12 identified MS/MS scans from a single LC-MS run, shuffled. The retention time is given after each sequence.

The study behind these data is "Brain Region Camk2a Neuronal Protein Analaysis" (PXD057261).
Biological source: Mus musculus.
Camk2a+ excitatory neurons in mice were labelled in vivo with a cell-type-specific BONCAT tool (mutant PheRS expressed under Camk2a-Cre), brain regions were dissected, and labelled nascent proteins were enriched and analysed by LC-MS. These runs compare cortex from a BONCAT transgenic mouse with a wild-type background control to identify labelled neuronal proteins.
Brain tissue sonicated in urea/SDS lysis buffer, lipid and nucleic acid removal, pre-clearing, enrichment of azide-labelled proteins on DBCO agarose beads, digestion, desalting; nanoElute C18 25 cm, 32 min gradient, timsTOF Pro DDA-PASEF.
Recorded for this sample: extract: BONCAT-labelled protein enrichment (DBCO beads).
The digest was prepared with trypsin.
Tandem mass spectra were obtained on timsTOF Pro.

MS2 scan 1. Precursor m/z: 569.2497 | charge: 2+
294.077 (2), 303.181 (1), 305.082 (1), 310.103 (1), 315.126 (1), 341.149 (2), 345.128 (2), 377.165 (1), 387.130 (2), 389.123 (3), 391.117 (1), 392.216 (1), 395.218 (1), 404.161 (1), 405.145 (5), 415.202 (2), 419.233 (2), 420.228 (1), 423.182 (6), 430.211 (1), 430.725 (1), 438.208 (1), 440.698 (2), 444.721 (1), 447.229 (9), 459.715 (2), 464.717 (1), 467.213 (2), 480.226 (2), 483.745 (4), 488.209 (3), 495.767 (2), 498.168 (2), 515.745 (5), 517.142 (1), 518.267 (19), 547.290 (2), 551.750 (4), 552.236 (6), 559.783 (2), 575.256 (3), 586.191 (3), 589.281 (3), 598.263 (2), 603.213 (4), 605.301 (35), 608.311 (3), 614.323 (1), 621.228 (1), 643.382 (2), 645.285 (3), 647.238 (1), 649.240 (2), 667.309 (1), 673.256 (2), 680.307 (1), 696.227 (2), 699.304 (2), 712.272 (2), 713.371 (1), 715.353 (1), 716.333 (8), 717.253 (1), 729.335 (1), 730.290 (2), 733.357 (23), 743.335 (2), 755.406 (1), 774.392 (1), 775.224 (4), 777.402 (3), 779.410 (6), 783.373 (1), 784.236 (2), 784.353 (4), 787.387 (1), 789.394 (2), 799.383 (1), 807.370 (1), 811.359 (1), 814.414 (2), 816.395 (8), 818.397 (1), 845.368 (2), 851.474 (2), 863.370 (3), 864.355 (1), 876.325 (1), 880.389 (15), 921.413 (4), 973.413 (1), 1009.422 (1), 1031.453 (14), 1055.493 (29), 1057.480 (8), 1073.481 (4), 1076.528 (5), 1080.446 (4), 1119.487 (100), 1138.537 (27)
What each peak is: 303.181 -> y2; 387.130 -> b3-H2O; 405.145 -> b3; 430.211 -> y4-NH3; 440.698 -> y8(2+); 447.229 -> y4; 518.267 -> y5; 603.213 -> b5-NH3; 605.301 -> y6; 673.256 -> b6-H2O; 715.353 -> y7-H2O; 716.333 -> y7-NH3; 730.290 -> b7-H2O; 733.357 -> y7; 816.395 -> y8-CH4SO; 863.370 -> y8-NH3; 880.389 -> y8; 1009.422 -> y9
Suggested sequence: QEM[Oxidation]QSAGSQR (prob. 0.99)
RT (min): 2.1

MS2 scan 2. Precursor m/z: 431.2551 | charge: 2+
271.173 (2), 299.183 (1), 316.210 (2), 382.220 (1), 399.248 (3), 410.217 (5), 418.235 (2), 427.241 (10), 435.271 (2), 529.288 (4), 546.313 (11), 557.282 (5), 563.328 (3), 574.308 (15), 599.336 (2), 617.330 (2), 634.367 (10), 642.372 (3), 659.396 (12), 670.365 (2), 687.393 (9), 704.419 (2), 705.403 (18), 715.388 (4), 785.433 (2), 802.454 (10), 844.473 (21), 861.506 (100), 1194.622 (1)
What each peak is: 271.173 -> y2-NH3; 299.183 -> b3; 399.248 -> a4; 410.217 -> b4-NH3; 427.241 -> b4; 435.271 -> y3; 546.313 -> a5; 557.282 -> b5-NH3; 563.328 -> y4; 574.308 -> b5; 634.367 -> y5; 659.396 -> a6; 670.365 -> b6-NH3; 687.393 -> b6; 705.403 -> y6; 861.506 -> p
Suggested sequence: RAAQFLR (prob. 0.99)
RT (min): 8.4

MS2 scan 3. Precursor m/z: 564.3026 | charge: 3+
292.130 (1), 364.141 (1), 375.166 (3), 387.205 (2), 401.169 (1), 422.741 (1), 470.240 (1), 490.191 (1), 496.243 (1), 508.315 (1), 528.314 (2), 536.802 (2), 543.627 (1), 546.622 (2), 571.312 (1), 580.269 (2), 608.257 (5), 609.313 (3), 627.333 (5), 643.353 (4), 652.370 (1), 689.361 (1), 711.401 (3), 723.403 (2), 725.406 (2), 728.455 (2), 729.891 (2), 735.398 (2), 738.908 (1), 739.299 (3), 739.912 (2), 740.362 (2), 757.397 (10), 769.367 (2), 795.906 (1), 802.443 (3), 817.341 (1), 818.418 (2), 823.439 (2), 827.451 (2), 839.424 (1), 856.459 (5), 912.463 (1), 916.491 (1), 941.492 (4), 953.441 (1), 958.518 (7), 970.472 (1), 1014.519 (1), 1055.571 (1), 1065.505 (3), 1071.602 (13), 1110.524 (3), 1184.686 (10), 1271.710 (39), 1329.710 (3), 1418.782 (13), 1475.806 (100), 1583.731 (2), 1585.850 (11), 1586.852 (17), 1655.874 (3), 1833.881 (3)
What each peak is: 292.130 -> GFS internal; 422.741 -> y8(2+); 490.191 -> b5-NH3; 627.333 -> y6-NH3; 729.891 -> y14-NH3(2+); 802.443 -> y15(2+); 827.451 -> y8-NH3; 941.492 -> y9-NH3; 958.518 -> y9; 1071.602 -> y10; 1184.686 -> y11; 1271.710 -> y12; 1418.782 -> y13; 1475.806 -> y14; 1585.850 -> y15-H2O; 1586.852 -> y15-NH3
Suggested sequence: SQGFSLLNSLAGANRR (prob. 0.99)
RT (min): 22.3

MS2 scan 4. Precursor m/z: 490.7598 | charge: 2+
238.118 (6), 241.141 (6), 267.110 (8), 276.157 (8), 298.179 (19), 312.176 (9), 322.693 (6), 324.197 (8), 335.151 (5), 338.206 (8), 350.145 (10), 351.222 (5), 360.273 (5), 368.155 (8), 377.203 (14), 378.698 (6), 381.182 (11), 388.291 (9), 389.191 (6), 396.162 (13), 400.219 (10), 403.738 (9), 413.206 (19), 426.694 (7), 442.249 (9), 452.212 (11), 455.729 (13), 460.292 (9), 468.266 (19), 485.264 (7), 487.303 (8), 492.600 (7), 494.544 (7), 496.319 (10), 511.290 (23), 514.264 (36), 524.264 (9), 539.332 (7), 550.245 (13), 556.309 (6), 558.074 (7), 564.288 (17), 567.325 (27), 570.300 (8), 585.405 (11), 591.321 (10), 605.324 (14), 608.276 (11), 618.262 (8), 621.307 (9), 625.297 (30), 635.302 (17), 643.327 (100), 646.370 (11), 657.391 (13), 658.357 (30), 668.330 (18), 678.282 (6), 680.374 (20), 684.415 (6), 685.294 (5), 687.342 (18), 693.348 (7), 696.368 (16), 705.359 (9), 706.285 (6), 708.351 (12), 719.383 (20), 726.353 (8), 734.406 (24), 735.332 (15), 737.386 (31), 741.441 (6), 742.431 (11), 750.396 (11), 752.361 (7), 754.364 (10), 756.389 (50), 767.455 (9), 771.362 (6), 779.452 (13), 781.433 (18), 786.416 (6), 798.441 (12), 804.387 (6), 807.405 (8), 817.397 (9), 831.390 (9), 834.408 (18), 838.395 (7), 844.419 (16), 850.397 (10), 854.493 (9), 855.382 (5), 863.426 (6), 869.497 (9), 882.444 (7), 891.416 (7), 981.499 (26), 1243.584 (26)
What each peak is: 276.157 -> y2; 338.206 -> b3; 377.203 -> y3; 378.698 -> y6(2+); 514.264 -> y4; 625.297 -> y5-H2O; 687.342 -> b6-H2O; 705.359 -> b6; 756.389 -> y6; 834.408 -> b7
Suggested sequence: [Gln->pyro-Glu]-QIIEHTEK (prob. 0.98)
RT (min): 10.1

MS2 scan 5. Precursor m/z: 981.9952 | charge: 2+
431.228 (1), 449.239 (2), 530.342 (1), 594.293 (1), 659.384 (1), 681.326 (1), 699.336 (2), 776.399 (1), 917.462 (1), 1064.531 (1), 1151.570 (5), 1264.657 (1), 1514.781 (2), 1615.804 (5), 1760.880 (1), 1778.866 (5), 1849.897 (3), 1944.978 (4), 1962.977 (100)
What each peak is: 431.228 -> b4-H2O; 449.239 -> b4; 530.342 -> y4; 594.293 -> b5-H2O; 659.384 -> y5; 681.326 -> b6-H2O; 699.336 -> b6; 917.462 -> y7; 1064.531 -> y8; 1151.570 -> y9; 1264.657 -> y10; 1615.804 -> y13; 1778.866 -> y14; 1849.897 -> y15; 1962.977 -> p
Suggested sequence: IAYTYSISFEEEKNIR (prob. 0.99)
RT (min): 18.8

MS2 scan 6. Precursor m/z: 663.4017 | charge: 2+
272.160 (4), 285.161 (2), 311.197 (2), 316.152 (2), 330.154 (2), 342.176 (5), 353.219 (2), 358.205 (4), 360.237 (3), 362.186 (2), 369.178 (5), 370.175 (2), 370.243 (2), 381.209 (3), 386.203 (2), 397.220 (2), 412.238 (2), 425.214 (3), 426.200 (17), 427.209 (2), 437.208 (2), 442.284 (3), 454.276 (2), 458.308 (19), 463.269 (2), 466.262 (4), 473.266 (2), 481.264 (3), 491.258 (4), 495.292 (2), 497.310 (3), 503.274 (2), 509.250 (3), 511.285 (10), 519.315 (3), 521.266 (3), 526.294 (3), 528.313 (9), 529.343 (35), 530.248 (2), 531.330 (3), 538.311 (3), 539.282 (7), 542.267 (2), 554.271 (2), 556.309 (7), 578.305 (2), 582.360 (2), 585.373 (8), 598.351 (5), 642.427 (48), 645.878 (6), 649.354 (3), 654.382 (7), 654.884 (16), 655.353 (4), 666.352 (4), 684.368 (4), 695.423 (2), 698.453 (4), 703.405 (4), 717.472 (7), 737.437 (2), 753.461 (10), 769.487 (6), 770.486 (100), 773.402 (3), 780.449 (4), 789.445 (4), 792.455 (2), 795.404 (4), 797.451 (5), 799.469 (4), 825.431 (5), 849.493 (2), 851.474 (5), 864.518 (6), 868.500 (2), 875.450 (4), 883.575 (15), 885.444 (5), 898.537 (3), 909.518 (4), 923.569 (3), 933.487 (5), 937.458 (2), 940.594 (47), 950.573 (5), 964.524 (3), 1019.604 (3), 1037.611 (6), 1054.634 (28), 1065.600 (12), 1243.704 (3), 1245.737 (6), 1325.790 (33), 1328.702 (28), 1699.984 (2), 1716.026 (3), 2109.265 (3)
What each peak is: 272.160 -> b3; 342.176 -> GLNG internal; 358.205 -> a4; 369.178 -> b4-NH3; 386.203 -> b4; 425.214 -> b5-H2O; 426.200 -> b5-NH3; 442.284 -> y8(2+); 458.308 -> y4; 528.313 -> a6; 529.343 -> y5; 539.282 -> b6-NH3; 556.309 -> b6; 642.427 -> y6; 654.884 -> p-NH3(2+); 666.352 -> b7-H2O; 684.368 -> b7; 753.461 -> y7-NH3; 770.486 -> y7; 797.451 -> b8; 883.575 -> y8; 923.569 -> y9-NH3; 940.594 -> y9; 1037.611 -> y10-NH3; 1054.634 -> y10; 1325.790 -> p
Suggested sequence: TGLNGLQLAVLAR (prob. 0.99)
RT (min): 25.4

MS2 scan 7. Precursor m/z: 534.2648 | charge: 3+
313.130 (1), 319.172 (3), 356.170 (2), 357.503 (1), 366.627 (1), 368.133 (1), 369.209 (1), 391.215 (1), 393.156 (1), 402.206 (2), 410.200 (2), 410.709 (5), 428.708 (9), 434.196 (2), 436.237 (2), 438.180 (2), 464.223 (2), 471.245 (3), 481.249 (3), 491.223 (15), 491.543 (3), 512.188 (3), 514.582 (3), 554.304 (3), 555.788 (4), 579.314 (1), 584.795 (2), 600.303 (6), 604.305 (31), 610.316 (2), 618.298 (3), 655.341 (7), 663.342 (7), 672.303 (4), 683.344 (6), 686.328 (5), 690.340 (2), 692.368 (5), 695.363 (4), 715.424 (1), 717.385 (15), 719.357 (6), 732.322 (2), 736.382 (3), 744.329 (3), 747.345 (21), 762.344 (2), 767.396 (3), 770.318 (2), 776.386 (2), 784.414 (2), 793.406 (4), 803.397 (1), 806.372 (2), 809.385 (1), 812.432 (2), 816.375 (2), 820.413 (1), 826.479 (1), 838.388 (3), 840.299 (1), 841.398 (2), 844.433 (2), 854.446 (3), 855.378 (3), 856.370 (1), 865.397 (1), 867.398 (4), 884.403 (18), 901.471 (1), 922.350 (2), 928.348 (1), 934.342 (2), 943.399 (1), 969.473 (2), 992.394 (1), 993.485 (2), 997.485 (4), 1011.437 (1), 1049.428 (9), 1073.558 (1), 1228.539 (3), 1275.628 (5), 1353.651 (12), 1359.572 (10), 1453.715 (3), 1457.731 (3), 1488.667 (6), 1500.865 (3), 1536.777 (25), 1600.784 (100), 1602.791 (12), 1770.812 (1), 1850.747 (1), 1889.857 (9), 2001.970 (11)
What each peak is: 319.172 -> y3; 434.196 -> y4; 491.223 -> y5; 554.304 -> b5-CH4SO; 555.788 -> b9(2+); 604.305 -> y6; 618.298 -> b5; 683.344 -> b6-CH4SO; 717.385 -> y7; 747.345 -> b6; 854.446 -> y8; 884.403 -> b7; 997.485 -> b8; 1600.784 -> p
Suggested sequence: RVM[Oxidation]SQEHLLGDGSR (prob. 0.99)
RT (min): 7.7

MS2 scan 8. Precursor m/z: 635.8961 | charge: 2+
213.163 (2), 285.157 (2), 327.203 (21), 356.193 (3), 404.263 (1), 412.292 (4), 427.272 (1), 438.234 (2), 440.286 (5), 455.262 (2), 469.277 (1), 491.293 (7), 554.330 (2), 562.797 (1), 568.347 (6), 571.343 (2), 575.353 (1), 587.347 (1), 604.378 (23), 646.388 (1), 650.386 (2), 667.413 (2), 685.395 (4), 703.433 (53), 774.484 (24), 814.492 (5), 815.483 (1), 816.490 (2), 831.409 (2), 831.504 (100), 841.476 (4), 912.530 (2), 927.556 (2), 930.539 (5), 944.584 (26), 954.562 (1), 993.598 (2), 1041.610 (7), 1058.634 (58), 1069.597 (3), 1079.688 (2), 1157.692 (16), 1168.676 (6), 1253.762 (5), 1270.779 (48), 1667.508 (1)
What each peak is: 213.163 -> b2; 285.157 -> NIG internal; 327.203 -> b3; 356.193 -> NIGA internal; 404.263 -> y3; 412.292 -> a4; 440.286 -> b4; 491.293 -> y4; 554.330 -> b11-NH3(2+); 568.347 -> b6; 587.347 -> y5-NH3; 604.378 -> y5; 650.386 -> b7-NH3; 667.413 -> b7; 774.484 -> y7; 831.504 -> y8; 927.556 -> y9-NH3; 944.584 -> y9; 1041.610 -> y10-NH3; 1058.634 -> y10; 1157.692 -> y11; 1270.779 -> p
Suggested sequence: IVNIGAVLSTRK (prob. 0.99)
RT (min): 18.8

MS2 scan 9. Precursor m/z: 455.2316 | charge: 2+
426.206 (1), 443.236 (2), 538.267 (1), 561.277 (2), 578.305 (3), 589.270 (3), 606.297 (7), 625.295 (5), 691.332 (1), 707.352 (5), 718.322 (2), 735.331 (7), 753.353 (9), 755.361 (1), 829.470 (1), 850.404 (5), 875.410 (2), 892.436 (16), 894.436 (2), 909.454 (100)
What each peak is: 426.206 -> b4-NH3; 443.236 -> b4; 538.267 -> y4; 578.305 -> a5; 589.270 -> b5-NH3; 606.297 -> b5; 625.295 -> y5; 707.352 -> a6; 718.322 -> b6-NH3; 735.331 -> b6; 753.353 -> y6; 909.454 -> p
Suggested sequence: RQSAYER (prob. 0.98)
RT (min): 4.8

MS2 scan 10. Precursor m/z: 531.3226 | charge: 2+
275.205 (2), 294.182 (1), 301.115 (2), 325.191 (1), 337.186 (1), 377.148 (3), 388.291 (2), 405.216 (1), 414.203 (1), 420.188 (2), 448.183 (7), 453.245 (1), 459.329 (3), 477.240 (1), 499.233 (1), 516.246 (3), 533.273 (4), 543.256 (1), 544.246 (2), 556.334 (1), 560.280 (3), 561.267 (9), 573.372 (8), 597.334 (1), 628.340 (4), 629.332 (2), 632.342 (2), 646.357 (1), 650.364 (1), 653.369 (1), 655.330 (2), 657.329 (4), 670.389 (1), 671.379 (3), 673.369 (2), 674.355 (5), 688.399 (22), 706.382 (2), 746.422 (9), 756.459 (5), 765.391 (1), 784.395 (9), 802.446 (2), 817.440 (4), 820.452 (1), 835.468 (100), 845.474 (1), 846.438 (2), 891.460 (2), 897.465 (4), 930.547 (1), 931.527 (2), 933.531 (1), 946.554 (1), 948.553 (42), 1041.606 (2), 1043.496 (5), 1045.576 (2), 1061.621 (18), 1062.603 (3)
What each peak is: 275.205 -> y2; 301.115 -> DNA internal; 377.148 -> FDN internal; 388.291 -> y3; 448.183 -> FDNA internal; 459.329 -> y4; 573.372 -> y5; 646.357 -> a6; 657.329 -> b6-NH3; 670.389 -> y6-H2O; 671.379 -> y6-NH3; 674.355 -> b6; 688.399 -> y6; 835.468 -> y7; 930.547 -> y8-H2O; 931.527 -> y8-NH3; 948.553 -> y8
Suggested sequence: ILFDNAIKK (prob. 0.99)
RT (min): 15.2

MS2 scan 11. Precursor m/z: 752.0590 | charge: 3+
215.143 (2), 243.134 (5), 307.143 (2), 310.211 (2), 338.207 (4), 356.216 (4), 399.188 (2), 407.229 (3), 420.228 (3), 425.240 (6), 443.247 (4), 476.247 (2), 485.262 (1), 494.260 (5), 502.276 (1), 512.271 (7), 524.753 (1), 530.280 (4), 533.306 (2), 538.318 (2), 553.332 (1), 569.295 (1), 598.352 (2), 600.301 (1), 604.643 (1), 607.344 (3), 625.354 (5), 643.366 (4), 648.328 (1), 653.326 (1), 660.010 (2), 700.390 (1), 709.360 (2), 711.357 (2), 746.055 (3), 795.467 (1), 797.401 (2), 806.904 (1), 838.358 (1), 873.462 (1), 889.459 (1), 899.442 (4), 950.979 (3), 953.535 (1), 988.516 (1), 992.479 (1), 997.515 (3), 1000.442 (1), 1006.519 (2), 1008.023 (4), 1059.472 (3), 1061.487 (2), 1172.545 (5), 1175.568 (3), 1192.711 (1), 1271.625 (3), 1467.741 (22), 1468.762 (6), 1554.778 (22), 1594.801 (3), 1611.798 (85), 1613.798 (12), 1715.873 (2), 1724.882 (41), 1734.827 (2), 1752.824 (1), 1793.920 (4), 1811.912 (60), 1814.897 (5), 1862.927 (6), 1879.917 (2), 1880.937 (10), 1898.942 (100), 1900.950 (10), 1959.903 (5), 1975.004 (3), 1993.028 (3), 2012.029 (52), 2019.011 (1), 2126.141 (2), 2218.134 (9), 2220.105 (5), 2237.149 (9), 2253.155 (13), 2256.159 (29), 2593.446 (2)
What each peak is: 243.134 -> b2; 307.143 -> y2; 338.207 -> b3-H2O; 356.216 -> b3; 420.228 -> y3; 425.240 -> b4-H2O; 443.247 -> b4; 512.271 -> b5-H2O; 530.280 -> b5; 533.306 -> y4; 625.354 -> b6-H2O; 643.366 -> b6; 700.390 -> b7; 746.055 -> p-H2O(3+); 797.401 -> y14-H2O(2+); 899.442 -> y7; 997.515 -> y18-H2O(2+); 1006.519 -> y18(2+); 1059.472 -> y8; 1172.545 -> y9; 1271.625 -> y10; 1467.741 -> y12; 1554.778 -> y13; 1611.798 -> y14; 1724.882 -> y15; 1793.920 -> y16-H2O; 1811.912 -> y16; 1880.937 -> y17-H2O; 1898.942 -> y17; 2012.029 -> y18
Suggested sequence: ELLSSLGSPVVLC[Carbamidomethyl]HNDLLC[Carbamidomethyl]K (prob. 0.99)
RT (min): 25.6

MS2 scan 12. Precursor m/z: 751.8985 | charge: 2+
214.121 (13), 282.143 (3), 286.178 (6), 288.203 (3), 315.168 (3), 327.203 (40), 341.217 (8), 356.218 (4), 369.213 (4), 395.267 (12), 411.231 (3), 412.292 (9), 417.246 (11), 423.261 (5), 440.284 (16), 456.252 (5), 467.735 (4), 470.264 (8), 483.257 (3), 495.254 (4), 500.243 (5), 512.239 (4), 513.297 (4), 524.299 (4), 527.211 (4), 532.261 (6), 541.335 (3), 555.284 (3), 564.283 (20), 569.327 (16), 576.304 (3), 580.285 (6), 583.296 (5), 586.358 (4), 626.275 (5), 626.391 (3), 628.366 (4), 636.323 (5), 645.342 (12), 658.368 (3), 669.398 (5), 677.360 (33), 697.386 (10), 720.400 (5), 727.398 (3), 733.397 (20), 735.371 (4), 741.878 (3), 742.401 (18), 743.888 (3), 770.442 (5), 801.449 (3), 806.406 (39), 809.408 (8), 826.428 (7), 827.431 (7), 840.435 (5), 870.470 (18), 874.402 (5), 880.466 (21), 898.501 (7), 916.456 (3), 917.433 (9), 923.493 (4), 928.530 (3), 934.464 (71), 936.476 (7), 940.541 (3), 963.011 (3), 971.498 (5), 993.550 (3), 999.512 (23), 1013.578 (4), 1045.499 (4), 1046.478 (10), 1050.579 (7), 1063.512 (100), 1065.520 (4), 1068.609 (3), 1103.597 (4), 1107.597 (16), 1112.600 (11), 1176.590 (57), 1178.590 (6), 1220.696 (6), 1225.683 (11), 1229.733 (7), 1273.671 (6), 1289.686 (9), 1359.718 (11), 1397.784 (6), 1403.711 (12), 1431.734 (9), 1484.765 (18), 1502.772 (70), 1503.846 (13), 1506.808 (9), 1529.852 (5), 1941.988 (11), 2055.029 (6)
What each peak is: 214.121 -> b2; 288.203 -> y2; 327.203 -> b3; 341.217 -> NLL internal; 356.218 -> LLE internal; 412.292 -> a4; 417.246 -> y3; 423.261 -> b4-NH3; 440.284 -> b4; 467.735 -> y7(2+); 532.261 -> y8(2+); 541.335 -> a5; 564.283 -> y4; 569.327 -> b5; 580.285 -> y9-NH3(2+); 645.342 -> y10(2+); 677.360 -> y5; 697.386 -> b6; 806.406 -> y6; 809.408 -> b7-NH3; 826.428 -> b7; 827.431 -> b7+i; 870.470 -> y7-CH4SO; 916.456 -> y7-H2O; 917.433 -> y7-NH3; 934.464 -> y7; 999.512 -> y8-CH4SO; 1045.499 -> y8-H2O; 1046.478 -> y8-NH3; 1063.512 -> y8; 1112.600 -> y9-CH4SO; 1176.590 -> y9; 1225.683 -> y10-CH4SO; 1289.686 -> y10; 1403.711 -> y11
Suggested sequence: VNLLEQELM[Oxidation]ELR (prob. 0.99)
RT (min): 28.0